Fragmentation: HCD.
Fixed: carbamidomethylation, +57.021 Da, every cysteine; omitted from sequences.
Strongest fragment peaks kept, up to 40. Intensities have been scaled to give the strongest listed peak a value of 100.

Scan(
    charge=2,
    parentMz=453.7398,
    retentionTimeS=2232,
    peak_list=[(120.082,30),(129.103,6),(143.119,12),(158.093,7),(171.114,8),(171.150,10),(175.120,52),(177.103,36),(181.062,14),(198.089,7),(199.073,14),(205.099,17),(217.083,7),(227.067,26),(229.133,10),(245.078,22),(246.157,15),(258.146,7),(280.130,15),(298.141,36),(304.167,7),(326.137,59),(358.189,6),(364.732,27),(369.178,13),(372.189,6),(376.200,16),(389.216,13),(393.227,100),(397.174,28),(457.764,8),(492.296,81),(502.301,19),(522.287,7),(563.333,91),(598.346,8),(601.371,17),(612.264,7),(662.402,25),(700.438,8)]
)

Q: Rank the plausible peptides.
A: EDVAVFAR (99%)

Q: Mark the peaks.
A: {"120.08": "immonium F", "143.12": "internal VA-CO", "158.09": "y1-NH3", "171.11": "internal VA", "175.12": "y1", "217.08": "a2", "227.07": "b2-H2O", "229.13": "y2-NH3", "245.08": "b2", "246.16": "y2", "326.14": "b3-H2O", "376.20": "y3-NH3", "389.22": "y7 2+", "393.23": "y3", "397.17": "b4-H2O", "492.30": "y4", "563.33": "y5", "662.40": "y6"}

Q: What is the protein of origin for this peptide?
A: Alkaline phosphatase, placental type (ALPP, P05187), residues 457 to 464; the same sequence is also encoded elsewhere (other genes: 2).

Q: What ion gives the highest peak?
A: The ion at m/z 393.227 is y3, corresponding to the last 3 residues (FAR), charge 1+.

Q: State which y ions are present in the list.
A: y1, y2, y3, y4, y5, y6 and y7.

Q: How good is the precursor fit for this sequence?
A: m/z (calc) = 453.7376; error = +4.8 ppm.